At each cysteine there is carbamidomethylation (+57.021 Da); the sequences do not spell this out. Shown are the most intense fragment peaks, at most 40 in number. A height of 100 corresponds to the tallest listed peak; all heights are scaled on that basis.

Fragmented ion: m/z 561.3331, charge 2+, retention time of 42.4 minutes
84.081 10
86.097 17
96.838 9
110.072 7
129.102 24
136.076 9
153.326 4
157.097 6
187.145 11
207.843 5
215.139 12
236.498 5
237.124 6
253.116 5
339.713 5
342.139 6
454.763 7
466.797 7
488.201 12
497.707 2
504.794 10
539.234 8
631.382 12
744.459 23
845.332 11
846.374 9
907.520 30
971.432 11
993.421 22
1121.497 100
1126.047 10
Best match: ITYLVKEQK
Conf.: 0.99
Mods: none
Chemical formula: C52H88N12O15
Calculated mass: 1120.6492 Da
Precursor mass error: +2.2 ppm
Share of listed intensity explained: 38%
Bond coverage: 4 of 8
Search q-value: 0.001
Identified fragments: 631.382 = y_5 | 744.459 = y_6 | 907.520 = y_7 | 504.794 = y_8^2+ | 215.139 = b_2 | 129.102 = y_1-H2O | 187.145 = a_2 | 84.081 = imm. K-NH3 | 86.097 = imm. L/I | 136.076 = imm. Y

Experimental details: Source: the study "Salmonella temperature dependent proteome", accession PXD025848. The sample was sourced from Salmonella enterica subsp. enterica serovar Typhimurium str. 14028S. Experimental condition: strain: 14028s (NCTC 12023); genotype: wild type; material: whole cell lysate; treatment: growth temperature 20 °C; medium: LB medium. The digestion used trypsin. Analysis was carried out on Q Exactive.